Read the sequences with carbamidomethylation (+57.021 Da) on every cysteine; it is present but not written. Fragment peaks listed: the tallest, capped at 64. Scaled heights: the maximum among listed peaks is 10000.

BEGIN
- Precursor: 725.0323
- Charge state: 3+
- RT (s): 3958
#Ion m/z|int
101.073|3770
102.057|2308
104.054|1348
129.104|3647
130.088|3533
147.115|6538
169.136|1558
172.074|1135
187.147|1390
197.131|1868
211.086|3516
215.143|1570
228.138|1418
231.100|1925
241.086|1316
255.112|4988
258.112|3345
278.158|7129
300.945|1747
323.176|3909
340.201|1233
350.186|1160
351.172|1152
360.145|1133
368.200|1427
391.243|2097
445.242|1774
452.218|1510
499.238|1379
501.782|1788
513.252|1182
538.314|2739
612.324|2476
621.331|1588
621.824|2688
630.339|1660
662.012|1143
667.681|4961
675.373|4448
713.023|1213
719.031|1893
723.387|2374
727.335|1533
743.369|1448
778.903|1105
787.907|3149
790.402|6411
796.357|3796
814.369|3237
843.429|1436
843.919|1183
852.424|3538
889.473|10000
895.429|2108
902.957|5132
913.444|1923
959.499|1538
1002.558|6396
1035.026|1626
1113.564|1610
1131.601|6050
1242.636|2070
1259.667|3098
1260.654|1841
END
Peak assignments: 147.115 y1 +K, 278.158 y2 +M, 391.243 y3 +I, 538.314 y4 +F, 675.373 y5 +H, 790.402 y6 +D, 889.473 y7 +V, 445.242 y7^2, 1002.558 y8 +I, 501.782 y8^2, 1131.601 y9 +E, 1259.667 y10 +Q, 630.339 y10^2, 723.387 y12^2 +SV, 787.907 y13^2 +E, 852.424 y14^2 +E, 902.957 y15^2 +T, 959.499 y16^2 +L, 129.104 y1-18, 130.088 y1-17, 1242.636 y10-17, 621.331 y10-18^2, 621.824 y10-17^2, 778.903 y13-18^2, 843.429 y14-18^2, 843.919 y14-17^2, 351.172 b4-18, 452.218 b5-18, 719.031 precursor-18^3, 187.147 internal-TL-28, 197.131 internal-TL-18, 215.143 internal-TL, 228.138 internal-VQ, 231.100 internal-TE, 258.112 internal-QE, 360.145 internal-TEE, 499.238 internal-VDHF, 513.252 internal-DHFI, 101.073 imm Q, 102.057 imm E, 104.054 imm M
Peptide matches:
  N(-nh3)GTLTEESVQEIVDHFIMK [about even, 40%]
  none of these [about even, 60%]

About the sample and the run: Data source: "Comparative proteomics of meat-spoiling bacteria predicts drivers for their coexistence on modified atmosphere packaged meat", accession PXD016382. Conditions of this sample: material: bacterial cells; medium: meat simulation medium; time: exponential growth phase. Cleaved with trypsin. Precursors were fragmented using HCD; instrument: Q Exactive HF-X.